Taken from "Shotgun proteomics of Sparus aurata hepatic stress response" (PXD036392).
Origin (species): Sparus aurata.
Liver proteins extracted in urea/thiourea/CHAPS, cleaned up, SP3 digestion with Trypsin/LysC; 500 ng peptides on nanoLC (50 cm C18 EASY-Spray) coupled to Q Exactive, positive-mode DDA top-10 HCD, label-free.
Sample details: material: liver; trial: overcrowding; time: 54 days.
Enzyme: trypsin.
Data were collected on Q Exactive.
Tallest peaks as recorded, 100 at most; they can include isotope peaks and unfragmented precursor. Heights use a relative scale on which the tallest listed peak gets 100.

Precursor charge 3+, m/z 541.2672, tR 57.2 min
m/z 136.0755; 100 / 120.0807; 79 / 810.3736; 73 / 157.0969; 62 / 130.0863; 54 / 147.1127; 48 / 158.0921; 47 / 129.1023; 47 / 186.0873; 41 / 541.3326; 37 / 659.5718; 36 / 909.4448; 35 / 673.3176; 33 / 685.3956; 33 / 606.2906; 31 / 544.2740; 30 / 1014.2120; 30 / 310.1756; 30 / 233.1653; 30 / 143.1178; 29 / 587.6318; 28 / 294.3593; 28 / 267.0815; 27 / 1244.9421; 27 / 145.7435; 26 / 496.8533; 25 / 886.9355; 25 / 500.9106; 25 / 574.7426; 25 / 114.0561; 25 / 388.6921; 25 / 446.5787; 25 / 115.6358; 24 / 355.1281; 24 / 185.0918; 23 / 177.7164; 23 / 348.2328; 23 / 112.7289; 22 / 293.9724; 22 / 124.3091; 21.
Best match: SPLNATEVHESFYK (confidence 0.99)
Modified residues: none | Molecular formula: C73H108N18O24 | Monoisotopic mass: 1620.7784 Da | Error: +0.9 ppm | Explained intensity: 50% | Cleavages seen: 7 of 13 | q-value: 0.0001 | Organism: Sparus aurata | Precursor neutral mass: 1620.780 Da
Assignments: 120.0807 immonium F, 129.1023 y1-H2O, 130.0863 y1-NH3, 136.0755 immonium Y, 147.1127 y1, 157.0969 a2, 158.0921 int NA-CO, 185.0918 b2, 186.0873 int NA, 310.1756 y2, 544.2740 y4, 673.3176 y5, 810.3736 y6, 909.4448 y7